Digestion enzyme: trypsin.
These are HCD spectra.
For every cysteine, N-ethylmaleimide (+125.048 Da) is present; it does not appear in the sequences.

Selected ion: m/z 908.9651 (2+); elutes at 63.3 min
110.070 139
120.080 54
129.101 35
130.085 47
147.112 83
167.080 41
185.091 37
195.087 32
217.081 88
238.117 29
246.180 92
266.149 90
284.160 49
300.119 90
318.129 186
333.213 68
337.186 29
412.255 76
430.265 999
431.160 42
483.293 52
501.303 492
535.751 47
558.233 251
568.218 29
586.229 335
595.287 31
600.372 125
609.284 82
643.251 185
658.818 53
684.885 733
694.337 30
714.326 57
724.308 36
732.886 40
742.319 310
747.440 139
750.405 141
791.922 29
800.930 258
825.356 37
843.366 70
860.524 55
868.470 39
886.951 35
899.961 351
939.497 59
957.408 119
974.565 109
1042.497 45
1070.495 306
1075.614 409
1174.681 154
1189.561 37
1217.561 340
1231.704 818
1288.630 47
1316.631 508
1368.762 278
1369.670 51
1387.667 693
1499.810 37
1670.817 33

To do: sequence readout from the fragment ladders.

The precursor is at m/z 908.9651, its charge is 2+, and its neutral mass is 1815.916 Da.

y series, read from the C-terminus, beginning at water plus a proton (19.018):
y1 147.112: +128.094 = K
y2 246.180: +99.068 = V
y3 333.213: +87.033 = S
y4 430.265: +97.052 = P
y5 501.303: +71.038 = A
y6 600.372: +99.069 = V
y7 747.440: +147.068 = F
y8 860.524: +113.084 = L/I
y9 974.565: +114.041 = N
y10 1075.614: +101.049 = T
y11 1174.681: +99.067 = V
y12 1231.704: +57.023 = G
y13 1368.762: +137.058 = H
y14 1499.810: +131.048 = M
From the end of the y ladder to the whole peptide (MH+): 317.11 = a gap, perhaps M + W

b series, read from the N-terminus, beginning at a proton (1.007):
b2 217.081: +216.074 = a gap, perhaps D + T, or E + S
b3 318.129: +101.048 = T
b5 586.229: +268.100 = a gap, perhaps H + M
b6 643.251: +57.022 = G
b7 742.319: +99.068 = V
b8 843.366: +101.047 = T
b9 957.408: +114.042 = N
b10 1070.495: +113.087 = L/I
b11 1217.561: +147.066 = F
b12 1316.631: +99.070 = V
b13 1387.667: +71.036 = A
b? 1670.817: +283.150 = a gap, perhaps P + W
Taking water and the last b ion from MH+ leaves 128.10 = K

These steps get as far as [216.074 Da]TMHGVTNLFVAPSVK, leaving the gaps open. L is written for L/I.

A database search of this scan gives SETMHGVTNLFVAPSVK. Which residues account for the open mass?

SE weighs 216.075, for the gap of 216.074.
The peptide's calculated mass is 1815.919 Da.

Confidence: 0.99
Fragment assignments: 110.07 imm(H); 120.08 imm(F); 129.10 y1-H2O; 130.09 y1-NH3; 147.11 y1; 167.08 PS-H2O internal; 185.09 PS internal; 195.09 HG internal; 217.08 b2; 246.18 y2; 266.15 PSV-H2O internal; 284.16 PSV internal; 300.12 b3-H2O; 318.13 b3; 333.21 y3; 412.26 y4-H2O; 430.27 y4; 431.16 b4-H2O; 483.29 y5-H2O; 501.30 y5; 535.75 b10²⁺; 558.23 a5; 568.22 b5-H2O; 586.23 b5; 600.37 y6; 609.28 b11²⁺; 643.25 b6; 658.82 b12²⁺; 684.89 y13²⁺; 694.34 b13²⁺; 714.33 a7; 724.31 b7-H2O; 742.32 b7; 747.44 y7; 750.41 y14²⁺; 791.92 y15-H2O²⁺; 800.93 y15²⁺; 825.36 b8-H2O; 843.37 b8; 860.52 y8; 899.96 p-H2O²⁺; 957.41 b9; 974.57 y9; 1042.50 a10; 1070.50 b10; 1075.61 y10; 1174.68 y11; 1189.56 a11; 1217.56 b11; 1231.70 y12; 1288.63 a12; 1316.63 b12; 1368.76 y13; 1387.67 b13; 1499.81 y14; 1670.82 b16